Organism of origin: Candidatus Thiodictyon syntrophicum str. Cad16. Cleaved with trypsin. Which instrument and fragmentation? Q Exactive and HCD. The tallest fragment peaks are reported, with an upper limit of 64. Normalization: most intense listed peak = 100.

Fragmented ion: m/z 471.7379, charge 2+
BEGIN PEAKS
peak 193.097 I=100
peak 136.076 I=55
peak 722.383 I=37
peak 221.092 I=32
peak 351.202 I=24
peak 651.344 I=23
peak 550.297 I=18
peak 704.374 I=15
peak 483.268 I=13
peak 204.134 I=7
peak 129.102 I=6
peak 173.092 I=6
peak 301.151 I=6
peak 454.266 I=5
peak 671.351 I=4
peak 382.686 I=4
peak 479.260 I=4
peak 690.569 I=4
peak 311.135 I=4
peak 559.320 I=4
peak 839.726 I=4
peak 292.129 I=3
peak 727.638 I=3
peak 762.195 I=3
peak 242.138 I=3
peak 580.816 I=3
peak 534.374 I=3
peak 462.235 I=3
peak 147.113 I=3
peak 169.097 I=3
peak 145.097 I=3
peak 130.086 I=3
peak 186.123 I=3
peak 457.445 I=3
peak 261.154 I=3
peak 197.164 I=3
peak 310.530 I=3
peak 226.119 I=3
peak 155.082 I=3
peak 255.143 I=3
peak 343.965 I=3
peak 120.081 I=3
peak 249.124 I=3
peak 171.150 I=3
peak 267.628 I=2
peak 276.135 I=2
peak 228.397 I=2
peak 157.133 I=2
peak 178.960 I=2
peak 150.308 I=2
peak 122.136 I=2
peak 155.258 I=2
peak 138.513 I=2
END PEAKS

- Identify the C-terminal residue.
  It is lysine (K).

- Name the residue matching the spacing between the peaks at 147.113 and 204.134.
  A residue mass of 57.021, that of glycine (G), matches the observed gap of 57.021.

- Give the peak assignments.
  120.081 (imm. F), 129.102 (y1-H2O), 130.086 (y1-NH3), 136.076 (imm. Y), 145.097 (int AT-CO), 147.113 (y1), 155.082 (int AT-H2O), 173.092 (int AT), 186.123 (y2-H2O), 193.097 (a2), 204.134 (y2), 221.092 (b2), 276.135 (int QF), 292.129 (b3), 301.151 (int TAQ), 351.202 (y3), 462.235 (y4-NH3), 479.260 (y4), 550.297 (y5), 651.344 (y6), 704.374 (y7-H2O), 722.383 (y7)

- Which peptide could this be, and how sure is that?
  GYATAQFGK
Confidence: near certain

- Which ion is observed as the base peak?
  The annotation at m/z 193.097 is a2, which stands for the first 2 residues (GY), charge 1+, minus CO.

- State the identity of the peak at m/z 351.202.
  The peak at m/z 351.202 comes from y3, that is, the last 3 residues (FGK), charge 1+.